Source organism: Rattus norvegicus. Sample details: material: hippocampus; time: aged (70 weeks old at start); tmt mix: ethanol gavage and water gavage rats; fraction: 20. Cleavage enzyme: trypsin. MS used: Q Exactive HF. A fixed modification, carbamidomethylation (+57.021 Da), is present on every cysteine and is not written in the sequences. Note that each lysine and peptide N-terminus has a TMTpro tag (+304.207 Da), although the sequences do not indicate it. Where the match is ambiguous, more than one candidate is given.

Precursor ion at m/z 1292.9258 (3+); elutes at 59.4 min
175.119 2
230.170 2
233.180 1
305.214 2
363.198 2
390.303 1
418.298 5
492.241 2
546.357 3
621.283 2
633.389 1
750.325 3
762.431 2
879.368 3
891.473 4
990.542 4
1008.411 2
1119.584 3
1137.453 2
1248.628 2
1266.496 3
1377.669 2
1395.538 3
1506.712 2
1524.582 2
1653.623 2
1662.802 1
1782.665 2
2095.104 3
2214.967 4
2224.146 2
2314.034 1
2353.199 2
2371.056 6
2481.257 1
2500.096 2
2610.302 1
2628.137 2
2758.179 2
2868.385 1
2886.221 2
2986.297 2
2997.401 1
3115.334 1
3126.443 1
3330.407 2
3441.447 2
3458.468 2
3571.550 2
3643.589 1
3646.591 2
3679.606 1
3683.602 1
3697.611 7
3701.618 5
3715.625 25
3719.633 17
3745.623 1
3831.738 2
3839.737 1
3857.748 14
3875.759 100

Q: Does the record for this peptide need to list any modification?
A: No, none to report.

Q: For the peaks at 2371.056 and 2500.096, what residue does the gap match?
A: The match is glutamate (E): gap 129.040, residue mass 129.043.

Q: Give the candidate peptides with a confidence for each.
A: LQSEEVEEEEGVKEEEEEEEEEEETSR (99%)

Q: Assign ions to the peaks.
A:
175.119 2 y1
230.170 2 ?
233.180 1 ?
305.214 2 tag ion
363.198 2 y3
390.303 1 a1
418.298 5 b1
492.241 2 y4
546.357 3 b2
621.283 2 y5
633.389 1 b3
750.325 3 y6
762.431 2 b4
879.368 3 y7
891.473 4 b5
990.542 4 b6
1008.411 2 y8
1119.584 3 b7
1137.453 2 y9
1248.628 2 b8
1266.496 3 y10
1377.669 2 b9
1395.538 3 y11
1506.712 2 b10
1524.582 2 y12
1653.623 2 y13
1662.802 1 b12
1782.665 2 y14
2095.104 3 b13
2214.967 4 y15
2224.146 2 b14
2314.034 1 y16
2353.199 2 b15
2371.056 6 y17
2481.257 1 ?
2500.096 2 y18
2610.302 1 ?
2628.137 2 ?
2758.179 2 y20
2868.385 1 ?
2886.221 2 ?
2986.297 2 y22
2997.401 1 ?
3115.334 1 y23
3126.443 1 ?
3330.407 2 ?
3441.447 2 y26-H2O
3458.468 2 ?
3571.550 2 ?
3643.589 1 ?
3646.591 2 ?
3679.606 1 ?
3683.602 1 ?
3697.611 7 ?
3701.618 5 ?
3715.625 25 ?
3719.633 17 ?
3745.623 1 ?
3831.738 2 ?
3839.737 1 ?
3857.748 14 ?
3875.759 100 ?

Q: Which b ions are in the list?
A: b1, b2, b3, b4, b5, b6, b7, b8, b9, b10, b12, b13, b14 and b15.